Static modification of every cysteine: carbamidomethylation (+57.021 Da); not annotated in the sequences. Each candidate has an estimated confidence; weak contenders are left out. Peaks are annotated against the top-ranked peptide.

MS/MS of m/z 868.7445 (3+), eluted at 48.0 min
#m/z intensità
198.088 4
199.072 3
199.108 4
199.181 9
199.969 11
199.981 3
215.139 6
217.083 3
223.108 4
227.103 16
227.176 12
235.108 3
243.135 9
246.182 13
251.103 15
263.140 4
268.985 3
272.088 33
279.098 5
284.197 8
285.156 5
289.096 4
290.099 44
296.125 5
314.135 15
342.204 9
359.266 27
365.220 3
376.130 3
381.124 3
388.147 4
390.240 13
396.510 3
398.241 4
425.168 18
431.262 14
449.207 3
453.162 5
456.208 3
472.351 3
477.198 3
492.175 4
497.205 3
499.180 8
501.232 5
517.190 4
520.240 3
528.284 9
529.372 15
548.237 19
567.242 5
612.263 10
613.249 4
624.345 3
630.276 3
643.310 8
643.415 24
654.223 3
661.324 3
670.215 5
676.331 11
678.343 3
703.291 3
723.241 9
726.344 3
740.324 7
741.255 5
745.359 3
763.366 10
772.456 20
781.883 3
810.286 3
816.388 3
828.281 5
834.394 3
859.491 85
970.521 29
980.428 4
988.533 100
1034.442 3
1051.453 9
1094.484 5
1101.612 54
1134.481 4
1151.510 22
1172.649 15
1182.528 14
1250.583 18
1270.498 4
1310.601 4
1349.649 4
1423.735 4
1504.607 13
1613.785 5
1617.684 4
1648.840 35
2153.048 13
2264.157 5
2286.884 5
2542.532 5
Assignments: 988.533 (y_9), 859.491 (y_8), 1101.612 (y_10), 290.099 (b_3), 1648.840 (y_15), 272.088 (b_3-H2O), 970.521 (y_9-H2O), 359.266 (y_3), 643.415 (y_6), 772.456 (y_7), 548.237 (int PESYA), 1250.583 (y_23-NH3²⁺), 425.168 (a_4), 227.103 (int PE), 251.103 (int SY), 529.372 (y_5), 1172.649 (y_11), 314.135 (int PES), 246.182 (y_2), 227.176 (int IL), 199.181 (int IL-CO), 723.241 (b_7-H2O), 243.135 (int IE), 284.197 (int GIL), 215.139 (int IE-CO), 453.162 (b_4), 670.215 (b_6), 279.098 (int DY), 741.255 (b_7), 828.281 (b_8), 296.125 (int PES-H2O), 285.156 (int NGI), 199.108 (int PE-CO), 289.096 (int GCA), 388.147 (int SENG), 398.241 (int NGIL), 223.108 (int SY-CO), 492.175 (b_5-H2O), 477.198 (int PESY), 376.130 (int GCAS), 235.108 (int YA), 217.083 (int ES), 661.324 (int PESYAI), 199.072 (int ES-H2O), 381.124 (int YGC), 472.351 (y_4)
Ranking: {"SSDYGCASKPESYAIESENGILVK": 0.99}
Modified residues: only the fixed ones
Formula: C111H174N28O42S
Mass error: +2.1 ppm
Explained intensity: 70%
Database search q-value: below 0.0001
Measured neutral mass: 2603.212 Da

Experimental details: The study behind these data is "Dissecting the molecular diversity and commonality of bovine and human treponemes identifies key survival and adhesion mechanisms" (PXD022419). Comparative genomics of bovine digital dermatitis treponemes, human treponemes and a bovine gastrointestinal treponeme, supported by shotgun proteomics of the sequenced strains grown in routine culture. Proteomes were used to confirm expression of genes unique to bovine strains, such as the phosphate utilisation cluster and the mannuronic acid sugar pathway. The sample: organism: Treponema phagedenis; material: cell pellet. The digestion used trypsin. Instrument of acquisition: Q Exactive.